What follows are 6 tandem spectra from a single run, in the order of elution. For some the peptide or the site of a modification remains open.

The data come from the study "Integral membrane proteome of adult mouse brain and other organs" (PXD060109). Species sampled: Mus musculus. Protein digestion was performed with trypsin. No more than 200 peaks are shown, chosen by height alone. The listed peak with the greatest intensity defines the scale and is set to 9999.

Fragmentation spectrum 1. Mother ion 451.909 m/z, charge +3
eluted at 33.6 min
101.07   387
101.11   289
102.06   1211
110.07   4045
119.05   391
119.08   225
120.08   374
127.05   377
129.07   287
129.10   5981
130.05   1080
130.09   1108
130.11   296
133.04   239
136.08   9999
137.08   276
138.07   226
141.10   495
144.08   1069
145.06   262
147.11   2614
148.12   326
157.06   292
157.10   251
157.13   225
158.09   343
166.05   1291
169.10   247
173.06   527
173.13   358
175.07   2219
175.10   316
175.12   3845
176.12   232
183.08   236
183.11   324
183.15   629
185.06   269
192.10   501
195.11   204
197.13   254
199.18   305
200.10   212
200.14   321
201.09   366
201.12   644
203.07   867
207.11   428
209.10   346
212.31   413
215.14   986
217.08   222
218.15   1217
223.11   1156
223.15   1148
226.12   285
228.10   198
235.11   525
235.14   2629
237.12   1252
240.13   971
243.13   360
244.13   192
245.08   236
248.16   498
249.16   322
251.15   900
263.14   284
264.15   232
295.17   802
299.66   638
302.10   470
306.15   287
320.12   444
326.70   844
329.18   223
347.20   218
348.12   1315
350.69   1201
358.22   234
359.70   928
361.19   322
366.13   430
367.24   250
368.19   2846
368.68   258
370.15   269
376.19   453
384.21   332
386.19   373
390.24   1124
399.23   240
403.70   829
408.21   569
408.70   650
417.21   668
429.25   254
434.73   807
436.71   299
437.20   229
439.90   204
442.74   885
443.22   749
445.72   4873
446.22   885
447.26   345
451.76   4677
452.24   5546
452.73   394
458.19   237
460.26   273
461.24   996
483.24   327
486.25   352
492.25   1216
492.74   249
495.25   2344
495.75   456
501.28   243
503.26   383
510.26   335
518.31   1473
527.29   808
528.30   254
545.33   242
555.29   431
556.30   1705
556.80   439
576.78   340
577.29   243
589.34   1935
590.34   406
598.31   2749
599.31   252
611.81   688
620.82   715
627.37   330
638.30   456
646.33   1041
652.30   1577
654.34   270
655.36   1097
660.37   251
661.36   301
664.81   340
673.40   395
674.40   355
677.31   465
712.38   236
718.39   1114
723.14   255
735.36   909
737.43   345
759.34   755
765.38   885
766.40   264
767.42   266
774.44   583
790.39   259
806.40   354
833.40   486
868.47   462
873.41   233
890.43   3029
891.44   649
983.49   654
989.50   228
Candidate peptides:
1. IEKDTDGH(+57.02)LIR (confidence 70%)
Assignments: 101.11 immonium K, 102.06 immonium E, 110.07 immonium H, 158.09 y1-17, 175.12 y1, 176.12 y1+i, 215.14 a2, 243.13 b2, 326.70 y5(2+), 384.21 y6(2+), 434.73 y7(2+), 483.24 y8-18(2+), 492.25 y8(2+), 556.30 y9(2+), 556.80 y9(2+)+i, 611.81 y10-18(2+), 620.82 y10(2+), 767.42 y6, 868.47 y7, 983.49 y8

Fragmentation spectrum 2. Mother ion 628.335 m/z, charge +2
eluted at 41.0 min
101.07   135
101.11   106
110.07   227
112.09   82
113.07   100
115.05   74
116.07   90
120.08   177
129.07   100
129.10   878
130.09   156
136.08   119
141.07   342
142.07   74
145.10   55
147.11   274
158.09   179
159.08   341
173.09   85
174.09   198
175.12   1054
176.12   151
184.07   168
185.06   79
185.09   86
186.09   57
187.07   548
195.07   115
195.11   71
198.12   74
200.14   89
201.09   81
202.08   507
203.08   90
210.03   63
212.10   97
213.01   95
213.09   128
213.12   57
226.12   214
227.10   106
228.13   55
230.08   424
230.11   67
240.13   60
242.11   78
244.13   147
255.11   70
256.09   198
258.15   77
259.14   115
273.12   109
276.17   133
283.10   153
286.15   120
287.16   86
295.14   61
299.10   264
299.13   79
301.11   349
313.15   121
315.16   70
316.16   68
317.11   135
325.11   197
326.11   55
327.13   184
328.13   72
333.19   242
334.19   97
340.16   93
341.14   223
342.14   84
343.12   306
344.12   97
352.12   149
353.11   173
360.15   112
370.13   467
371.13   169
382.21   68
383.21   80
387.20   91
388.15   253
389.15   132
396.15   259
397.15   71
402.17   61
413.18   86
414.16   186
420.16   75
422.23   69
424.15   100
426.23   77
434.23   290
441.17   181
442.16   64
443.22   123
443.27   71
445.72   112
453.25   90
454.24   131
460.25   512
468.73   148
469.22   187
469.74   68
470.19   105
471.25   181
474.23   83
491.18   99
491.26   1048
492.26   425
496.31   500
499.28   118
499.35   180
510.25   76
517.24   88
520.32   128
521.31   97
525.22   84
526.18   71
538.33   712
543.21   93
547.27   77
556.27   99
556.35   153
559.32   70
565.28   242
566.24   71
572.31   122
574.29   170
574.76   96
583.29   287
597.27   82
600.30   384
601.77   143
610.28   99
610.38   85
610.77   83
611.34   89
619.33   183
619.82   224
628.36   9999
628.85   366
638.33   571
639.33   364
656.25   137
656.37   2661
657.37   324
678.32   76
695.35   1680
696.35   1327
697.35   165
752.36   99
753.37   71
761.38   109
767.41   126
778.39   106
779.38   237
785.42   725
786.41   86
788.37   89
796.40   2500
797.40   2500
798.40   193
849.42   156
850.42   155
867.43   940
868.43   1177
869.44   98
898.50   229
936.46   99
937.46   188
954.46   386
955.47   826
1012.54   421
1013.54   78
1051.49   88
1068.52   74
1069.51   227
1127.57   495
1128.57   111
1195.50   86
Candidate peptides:
1. KN(+0.98)NLEPVPSTR (confidence 99%)
Modified residues: deamidation on N2 | Molecular formula: C53H90N16O19
Assignments: 101.11 a1, 112.09 immonium R-17, 158.09 y1-17, 175.12 y1, 176.12 y1+i, 226.12 b2-18, 227.10 b2-17, 244.13 b2, 259.14 y2-17, 276.17 y2, 340.16 b3-18, 341.14 b3-17, 443.22 y4-17, 453.25 b4-18, 460.25 y4, 471.25 b4, 559.32 y5, 572.31 a5, 600.30 b5, 619.33 p-18(2+), 619.82 p-17(2+), 656.37 y6, 657.37 y6+i, 767.41 y7-18, 785.42 y7, 898.50 y8, 1012.54 y9, 1013.54 y9+i, 1127.57 y10, 1128.57 y10+i

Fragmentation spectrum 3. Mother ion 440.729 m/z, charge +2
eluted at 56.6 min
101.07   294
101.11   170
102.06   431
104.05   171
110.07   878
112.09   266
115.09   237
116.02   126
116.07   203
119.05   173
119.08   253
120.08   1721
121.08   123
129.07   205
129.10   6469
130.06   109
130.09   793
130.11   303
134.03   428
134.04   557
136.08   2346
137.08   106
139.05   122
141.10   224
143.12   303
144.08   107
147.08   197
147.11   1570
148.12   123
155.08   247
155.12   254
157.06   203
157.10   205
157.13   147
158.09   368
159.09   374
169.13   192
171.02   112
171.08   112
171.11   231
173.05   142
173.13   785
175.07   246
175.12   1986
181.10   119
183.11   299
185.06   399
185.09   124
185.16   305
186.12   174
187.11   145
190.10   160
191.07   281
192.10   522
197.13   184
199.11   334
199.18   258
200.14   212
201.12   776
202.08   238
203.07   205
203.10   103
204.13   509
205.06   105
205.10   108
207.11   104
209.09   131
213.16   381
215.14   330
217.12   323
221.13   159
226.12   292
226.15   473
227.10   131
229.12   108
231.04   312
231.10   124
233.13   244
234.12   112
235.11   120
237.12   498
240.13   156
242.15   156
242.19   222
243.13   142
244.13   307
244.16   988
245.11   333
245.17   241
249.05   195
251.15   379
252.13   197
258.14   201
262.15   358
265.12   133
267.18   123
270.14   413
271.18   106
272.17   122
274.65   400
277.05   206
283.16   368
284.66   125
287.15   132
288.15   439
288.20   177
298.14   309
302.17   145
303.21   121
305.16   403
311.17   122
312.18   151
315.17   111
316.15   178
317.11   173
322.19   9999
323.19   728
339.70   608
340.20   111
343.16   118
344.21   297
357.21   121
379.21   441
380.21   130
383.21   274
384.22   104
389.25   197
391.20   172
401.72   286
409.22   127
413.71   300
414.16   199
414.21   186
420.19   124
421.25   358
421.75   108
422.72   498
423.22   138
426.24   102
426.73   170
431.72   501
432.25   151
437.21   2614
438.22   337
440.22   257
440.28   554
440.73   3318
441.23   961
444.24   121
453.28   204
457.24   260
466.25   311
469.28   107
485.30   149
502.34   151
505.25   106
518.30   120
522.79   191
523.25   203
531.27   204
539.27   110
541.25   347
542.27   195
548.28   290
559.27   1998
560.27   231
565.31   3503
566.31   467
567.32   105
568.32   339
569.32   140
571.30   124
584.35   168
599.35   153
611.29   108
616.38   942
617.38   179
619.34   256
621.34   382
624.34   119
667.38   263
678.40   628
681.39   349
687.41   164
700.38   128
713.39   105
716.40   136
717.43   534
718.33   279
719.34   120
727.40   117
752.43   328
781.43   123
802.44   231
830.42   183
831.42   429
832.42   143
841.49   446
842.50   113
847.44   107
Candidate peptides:
1. (+27.99)-SSLKDFR (confidence 85%)
Modified residues: formylation on the N-terminus | Molecular formula: C38H61N11O13
Assignments: 101.11 immonium K, 112.09 immonium R-17, 120.08 immonium F, 121.08 immonium F+i, 158.09 y1-17, 173.13 internal SL-28, 175.07 a2, 175.12 y1, 183.11 internal SL-18, 185.06 b2-18, 201.12 internal SL, 203.07 b2, 242.19 internal LK, 244.13 internal KD, 274.65 y4-17(2+), 283.16 y4(2+), 288.15 a3, 298.14 b3-18, 305.16 y2-17, 316.15 b3, 322.19 y2, 323.19 y2+i, 339.70 y5(2+), 340.20 y5(2+)+i, 357.21 internal LKD, 383.21 y6(2+), 420.19 y3-17, 426.24 b4-18, 431.72 p-18(2+), 437.21 y3, 438.22 y3+i, 440.73 p(2+), 441.23 p(2+)+i, 444.24 b4, 548.28 y4-17, 559.27 b5, 560.27 b5+i, 565.31 y4, 566.31 y4+i, 678.40 y5

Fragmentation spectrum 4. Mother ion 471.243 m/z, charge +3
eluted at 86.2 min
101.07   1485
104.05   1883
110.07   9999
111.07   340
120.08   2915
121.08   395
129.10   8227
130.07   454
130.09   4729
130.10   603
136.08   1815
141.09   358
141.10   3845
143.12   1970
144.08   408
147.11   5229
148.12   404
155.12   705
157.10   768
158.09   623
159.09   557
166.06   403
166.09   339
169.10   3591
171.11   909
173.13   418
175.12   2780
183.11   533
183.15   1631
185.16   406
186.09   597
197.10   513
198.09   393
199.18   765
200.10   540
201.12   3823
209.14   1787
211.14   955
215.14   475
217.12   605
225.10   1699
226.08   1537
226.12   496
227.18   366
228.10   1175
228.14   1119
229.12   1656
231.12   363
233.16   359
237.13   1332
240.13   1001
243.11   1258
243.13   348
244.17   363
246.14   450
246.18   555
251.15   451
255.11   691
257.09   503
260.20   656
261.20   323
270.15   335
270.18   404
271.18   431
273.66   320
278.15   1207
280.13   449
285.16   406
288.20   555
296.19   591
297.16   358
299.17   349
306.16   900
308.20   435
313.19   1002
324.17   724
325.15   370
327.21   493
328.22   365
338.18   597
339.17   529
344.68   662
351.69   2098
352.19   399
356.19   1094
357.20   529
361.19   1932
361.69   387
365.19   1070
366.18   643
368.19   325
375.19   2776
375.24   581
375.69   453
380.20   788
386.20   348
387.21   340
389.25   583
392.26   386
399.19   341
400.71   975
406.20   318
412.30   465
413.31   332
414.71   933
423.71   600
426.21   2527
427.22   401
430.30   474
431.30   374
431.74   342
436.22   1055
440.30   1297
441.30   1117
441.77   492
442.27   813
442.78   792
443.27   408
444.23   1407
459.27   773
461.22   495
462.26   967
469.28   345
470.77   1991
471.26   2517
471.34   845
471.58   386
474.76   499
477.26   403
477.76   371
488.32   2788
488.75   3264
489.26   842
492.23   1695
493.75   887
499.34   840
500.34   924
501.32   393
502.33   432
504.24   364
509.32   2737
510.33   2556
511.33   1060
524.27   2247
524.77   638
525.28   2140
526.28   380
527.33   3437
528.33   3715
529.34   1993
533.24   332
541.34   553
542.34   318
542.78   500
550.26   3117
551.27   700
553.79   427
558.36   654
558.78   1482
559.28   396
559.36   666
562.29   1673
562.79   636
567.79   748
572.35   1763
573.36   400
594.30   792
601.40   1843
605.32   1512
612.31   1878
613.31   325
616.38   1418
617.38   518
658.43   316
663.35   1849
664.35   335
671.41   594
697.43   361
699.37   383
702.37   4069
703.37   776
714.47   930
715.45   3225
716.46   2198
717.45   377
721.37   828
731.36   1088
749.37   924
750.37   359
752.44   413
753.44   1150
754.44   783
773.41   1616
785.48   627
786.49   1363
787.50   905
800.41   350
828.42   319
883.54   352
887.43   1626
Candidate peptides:
1. (+27.99)-FIHVSHLNASMK (confidence 75%)
Assignments: 104.05 immonium M, 110.07 immonium H, 111.07 immonium H+i, 120.08 immonium F, 121.08 immonium F+i, 129.10 y1-18, 130.09 y1-17, 130.10 y1-18+i, 147.11 y1, 148.12 y1+i, 278.15 y2, 299.17 internal LNA, 306.16 internal HVS-18, 324.17 internal HVS, 338.18 internal SHL, 365.19 y3, 366.18 b6-18(2+), 375.19 b6(2+), 375.69 b6(2+)+i, 386.20 internal LNAS, 400.71 y7(2+), 426.21 b3, 427.22 b3+i, 431.74 b7(2+), 436.22 y4, 444.23 y8(2+), 461.22 internal HVSH, 488.75 b8(2+), 489.26 b8(2+)+i, 493.75 y9(2+), 524.27 b9(2+), 524.77 b9(2+)+i, 525.28 b4, 526.28 b4+i, 533.24 y5-17, 550.26 y5, 558.78 b10-18(2+), 559.28 b10-17(2+), 562.29 y10(2+), 562.79 y10(2+)+i, 567.79 b10(2+), 594.30 b5-18, 612.31 b5, 613.31 b5+i, 663.35 y6, 664.35 y6+i, 721.37 a6, 731.36 b6-18, 749.37 b6, 750.37 b6+i, 800.41 y7, 887.43 y8

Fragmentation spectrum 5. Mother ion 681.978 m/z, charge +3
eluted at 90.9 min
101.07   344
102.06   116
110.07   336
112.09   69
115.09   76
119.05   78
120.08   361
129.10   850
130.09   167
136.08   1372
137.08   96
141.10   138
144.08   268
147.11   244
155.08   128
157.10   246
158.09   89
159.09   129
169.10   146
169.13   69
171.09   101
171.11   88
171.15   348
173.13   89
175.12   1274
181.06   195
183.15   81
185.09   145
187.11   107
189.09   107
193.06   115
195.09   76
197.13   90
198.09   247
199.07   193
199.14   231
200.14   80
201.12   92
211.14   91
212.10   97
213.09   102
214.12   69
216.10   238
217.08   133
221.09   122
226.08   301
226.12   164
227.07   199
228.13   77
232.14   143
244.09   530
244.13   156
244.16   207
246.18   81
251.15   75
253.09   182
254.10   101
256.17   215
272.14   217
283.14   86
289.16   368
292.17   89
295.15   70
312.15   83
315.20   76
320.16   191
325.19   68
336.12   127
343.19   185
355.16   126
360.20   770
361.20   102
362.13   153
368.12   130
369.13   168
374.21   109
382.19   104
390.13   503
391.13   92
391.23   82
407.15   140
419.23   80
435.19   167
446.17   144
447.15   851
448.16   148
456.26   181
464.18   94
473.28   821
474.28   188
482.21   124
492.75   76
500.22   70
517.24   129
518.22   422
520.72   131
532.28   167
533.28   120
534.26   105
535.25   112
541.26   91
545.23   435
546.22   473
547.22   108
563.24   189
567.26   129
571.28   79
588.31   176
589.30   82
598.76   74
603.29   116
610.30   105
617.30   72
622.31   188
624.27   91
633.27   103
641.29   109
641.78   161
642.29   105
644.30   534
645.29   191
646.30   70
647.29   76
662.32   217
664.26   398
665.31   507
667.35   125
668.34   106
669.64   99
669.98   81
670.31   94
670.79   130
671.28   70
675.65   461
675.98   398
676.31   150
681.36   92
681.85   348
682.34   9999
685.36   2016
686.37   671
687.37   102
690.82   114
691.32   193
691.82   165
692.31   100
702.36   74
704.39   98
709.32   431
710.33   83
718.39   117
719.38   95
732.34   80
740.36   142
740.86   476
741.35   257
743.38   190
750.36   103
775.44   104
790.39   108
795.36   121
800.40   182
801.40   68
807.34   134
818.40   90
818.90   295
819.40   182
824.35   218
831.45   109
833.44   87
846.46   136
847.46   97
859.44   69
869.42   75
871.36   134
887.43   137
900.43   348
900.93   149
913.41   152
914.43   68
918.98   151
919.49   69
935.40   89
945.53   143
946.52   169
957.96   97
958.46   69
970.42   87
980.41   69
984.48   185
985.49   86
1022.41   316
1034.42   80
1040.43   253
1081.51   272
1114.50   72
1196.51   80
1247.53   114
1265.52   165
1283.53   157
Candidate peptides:
1. QDYGVVVSGVSEDPDLANR with an aluminium ion in place of three protons (+23.958 Da) (unlocalised) (confidence 90%)
Assignments: 101.07 a1, 102.06 immonium E, 112.09 immonium R-17, 129.10 internal GV-28, 136.08 immonium Y, 137.08 immonium Y+i, 157.10 internal GV, 158.09 y1-17, 169.10 internal VS-18, 171.15 internal VV-28, 175.12 y1, 185.09 internal PD-28, 187.11 internal VS, 189.09 internal SE-28, 199.07 internal SE-18, 199.14 internal VV, 213.09 internal PD, 216.10 a2, 217.08 internal SE, 221.09 internal YG, 226.08 b2-18, 226.12 internal VSG-18, 227.07 b2-17, 244.09 b2, 244.13 internal VSG, 256.17 internal GVV, 272.14 y2-17, 289.16 y2, 320.16 internal YGV, 336.12 internal DYG, 343.19 y6(2+), 360.20 y3, 361.20 y3+i, 390.13 b3-17, 391.13 b3-17+i, 407.15 b3, 419.23 internal YGVV, 435.19 internal DYGV, 446.17 b4-18, 447.15 b4-17, 448.16 b4-17+i, 456.26 y4-17, 464.18 b4, 473.28 y4, 474.28 y4+i, 520.72 y9(2+), 535.25 a5, 545.23 b5-18, 546.22 b5-17, 547.22 b5-17+i, 563.24 b5, 571.28 y5-17, 588.31 y5, 598.76 y11(2+), 633.27 y12-18(2+), 644.30 b6-18, 645.29 b6-17, 646.30 b6-17+i, 662.32 b6, 667.35 y6-18, 668.34 y6-17, 685.36 y6, 686.37 y6+i, 687.37 y6+2i, 732.34 y14-18(2+), 743.38 b7-18, 824.35 y7, 887.43 b9-18, 935.40 y8-18, 1022.41 y9-18, 1040.43 y9, 1196.51 y11, 1265.52 y12-18, 1283.53 y12

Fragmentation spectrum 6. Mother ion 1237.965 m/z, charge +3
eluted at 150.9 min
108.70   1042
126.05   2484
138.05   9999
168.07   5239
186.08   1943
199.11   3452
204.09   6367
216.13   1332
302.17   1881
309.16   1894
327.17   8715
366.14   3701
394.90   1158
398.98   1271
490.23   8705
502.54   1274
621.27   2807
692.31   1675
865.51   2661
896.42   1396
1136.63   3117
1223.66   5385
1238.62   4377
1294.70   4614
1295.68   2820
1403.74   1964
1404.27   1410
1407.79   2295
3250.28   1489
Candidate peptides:
1. (+27.99)-VAQYMADVLEDSKDKVQENLLASGVDLVTYITR (confidence 40%)
Assignments: 199.11 b2, 216.13 internal SK, 309.16 b3-18, 327.17 b3, 490.23 b4, 621.27 b5, 692.31 b6, 865.51 y7, 1136.63 y10, 1223.66 y11, 1294.70 y12, 1403.74 y25(2+), 1407.79 y13